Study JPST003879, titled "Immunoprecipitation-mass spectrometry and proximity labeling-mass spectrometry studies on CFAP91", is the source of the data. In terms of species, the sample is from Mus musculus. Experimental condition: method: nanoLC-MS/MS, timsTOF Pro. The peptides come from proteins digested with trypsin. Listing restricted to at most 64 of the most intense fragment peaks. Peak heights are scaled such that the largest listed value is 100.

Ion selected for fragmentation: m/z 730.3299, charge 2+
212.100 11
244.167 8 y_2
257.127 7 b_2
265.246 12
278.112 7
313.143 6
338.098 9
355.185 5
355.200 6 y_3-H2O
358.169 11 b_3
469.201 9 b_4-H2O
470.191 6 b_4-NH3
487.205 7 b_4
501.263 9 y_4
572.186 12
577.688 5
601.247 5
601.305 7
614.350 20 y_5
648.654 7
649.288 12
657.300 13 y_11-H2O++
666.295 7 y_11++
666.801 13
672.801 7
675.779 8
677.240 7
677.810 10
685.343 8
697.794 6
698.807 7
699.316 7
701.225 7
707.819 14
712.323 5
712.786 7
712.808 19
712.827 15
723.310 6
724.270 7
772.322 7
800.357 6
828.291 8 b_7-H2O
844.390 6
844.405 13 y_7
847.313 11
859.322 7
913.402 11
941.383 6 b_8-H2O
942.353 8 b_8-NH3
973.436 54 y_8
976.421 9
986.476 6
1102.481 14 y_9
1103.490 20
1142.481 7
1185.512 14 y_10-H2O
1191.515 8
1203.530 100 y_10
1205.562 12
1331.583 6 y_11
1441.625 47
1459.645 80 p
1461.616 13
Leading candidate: (cam)-AQTEEDDLQEPK
ID confidence: fair, 75%
Not ruled out: anything else (speculative, 25%)